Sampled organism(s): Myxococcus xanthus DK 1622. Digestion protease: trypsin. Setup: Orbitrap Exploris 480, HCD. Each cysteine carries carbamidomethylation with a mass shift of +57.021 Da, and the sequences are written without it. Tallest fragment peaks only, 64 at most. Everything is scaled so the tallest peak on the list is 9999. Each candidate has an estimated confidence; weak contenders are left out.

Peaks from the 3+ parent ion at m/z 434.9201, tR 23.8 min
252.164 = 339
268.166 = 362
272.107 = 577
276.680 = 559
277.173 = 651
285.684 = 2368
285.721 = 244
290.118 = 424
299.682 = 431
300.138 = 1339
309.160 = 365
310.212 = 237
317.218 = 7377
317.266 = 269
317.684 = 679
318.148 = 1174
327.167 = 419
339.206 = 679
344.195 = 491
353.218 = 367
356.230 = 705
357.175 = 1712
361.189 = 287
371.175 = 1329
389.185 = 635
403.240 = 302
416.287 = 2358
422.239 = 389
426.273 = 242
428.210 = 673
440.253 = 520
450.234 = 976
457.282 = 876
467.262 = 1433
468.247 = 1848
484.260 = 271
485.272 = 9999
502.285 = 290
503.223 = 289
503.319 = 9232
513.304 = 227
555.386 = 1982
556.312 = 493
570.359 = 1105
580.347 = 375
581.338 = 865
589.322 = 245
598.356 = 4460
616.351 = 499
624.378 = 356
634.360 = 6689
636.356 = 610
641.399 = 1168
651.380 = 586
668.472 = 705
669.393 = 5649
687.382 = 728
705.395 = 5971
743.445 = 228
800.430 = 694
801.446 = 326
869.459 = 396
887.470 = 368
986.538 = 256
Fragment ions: y3+ 317.22; y4+ 416.29; y5+ 503.32; y5++ 252.16; y6+ 634.36; y6++ 317.68; y7+ 705.40; b3+ 356.23; b4+ 485.27; b5+ 598.36; b5++ 299.68; b6+ 669.39; b7+ 800.43; b8+ 887.47; b9+ 986.54; y6-H2O+ 616.35; y7-H2O+ 687.38; y7-H2O++ 344.20; b3-NH3+ 339.21; b4-H2O+ 467.26; b4-NH3+ 468.25; b5-H2O+ 580.35; b6-H2O+ 651.38; b8-H2O+ 869.46; a5+ 570.36; a6+ 641.40; int(AMS-H2O) 272.11; int(AMS) 290.12; int(MSV-H2O) 300.14; int(MSV) 318.15; int(LNE) 357.18; int(AMSV) 389.19
What it could be:
#1 KLNEIAMSVIGK, 99%
Elemental formula: C57H103N15O17S
Precursor mass error: +0.6 ppm
Cleavages seen: 7 of 11
Order not fixed by the main ion series: K1-N3, I10-K12